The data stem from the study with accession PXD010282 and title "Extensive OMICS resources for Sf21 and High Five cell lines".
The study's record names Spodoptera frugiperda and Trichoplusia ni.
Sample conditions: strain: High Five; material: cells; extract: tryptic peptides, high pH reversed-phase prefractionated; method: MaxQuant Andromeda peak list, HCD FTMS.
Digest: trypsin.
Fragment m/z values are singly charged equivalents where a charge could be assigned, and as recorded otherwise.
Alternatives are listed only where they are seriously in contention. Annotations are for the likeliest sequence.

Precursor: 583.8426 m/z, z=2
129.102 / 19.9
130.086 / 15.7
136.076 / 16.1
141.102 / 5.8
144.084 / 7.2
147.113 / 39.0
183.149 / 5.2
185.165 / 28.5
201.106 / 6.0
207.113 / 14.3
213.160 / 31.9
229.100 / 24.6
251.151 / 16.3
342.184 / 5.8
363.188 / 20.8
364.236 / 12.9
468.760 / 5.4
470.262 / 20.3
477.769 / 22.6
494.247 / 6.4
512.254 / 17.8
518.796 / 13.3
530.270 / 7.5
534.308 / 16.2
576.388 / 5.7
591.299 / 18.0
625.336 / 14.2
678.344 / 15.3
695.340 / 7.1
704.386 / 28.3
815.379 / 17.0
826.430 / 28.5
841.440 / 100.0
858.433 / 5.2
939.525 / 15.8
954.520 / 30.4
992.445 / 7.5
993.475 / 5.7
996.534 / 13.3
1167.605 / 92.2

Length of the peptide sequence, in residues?
Number of residues: 10.

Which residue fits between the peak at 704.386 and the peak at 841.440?
The step is 137.054; histidine (H) has residue mass 137.059 and matches it.

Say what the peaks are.
147.11: y1, 363.19: y3, 591.30: y5, 704.39: y6, 841.44: y7, 954.52: y8, 477.77: y8 2+, 534.31: y9 2+, 213.16: b2, 576.39: b5, 129.10: y1-H2O, 130.09: y1-NH3, 468.76: y8-H2O 2+, 185.17: a2, 251.15: int LH, 364.24: int LLH

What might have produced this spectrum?
VLLHLLDTDK [confident]

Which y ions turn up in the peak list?
y1, y3, y5, y6, y7, y8 and y9.

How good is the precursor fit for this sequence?
Expected m/z 583.8426; deviation 0.0 ppm.

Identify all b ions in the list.
b2 and b5.

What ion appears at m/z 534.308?
The signal at m/z 534.308 is annotated y9 2+: the last 9 residues (LLHLLDTDK), charge 2+.